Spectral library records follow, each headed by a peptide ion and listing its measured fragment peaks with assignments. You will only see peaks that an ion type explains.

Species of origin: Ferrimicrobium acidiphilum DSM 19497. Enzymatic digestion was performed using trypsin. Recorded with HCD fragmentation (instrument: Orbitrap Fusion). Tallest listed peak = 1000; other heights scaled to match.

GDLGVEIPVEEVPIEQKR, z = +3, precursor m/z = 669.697
197.128	40 [int PV]
286.139	124 [b3]
325.149	55 [b4-H2O]
326.172	30 [int PVE]
343.161	87 [b4]
385.726	50 [y6++]
399.222	58 [int LGVE]
442.230	79 [b5]
455.216	52 [int PVEE]
554.285	69 [int PVEEV]
564.309	38 [y9++]
571.266	38 [b6]
662.368	1000 [y11++]
718.909	225 [y12++]
770.453	431 [y6]
774.425	73 [y13-H2O++]
774.915	56 [y13-NH3++]
783.431	293 [y13++]
832.966	129 [y14++]
861.475	291 [y15++]
869.513	67 [y7]
998.556	68 [y8]
1127.603	146 [y9]
1323.727	359 [y11]
Match confidence: high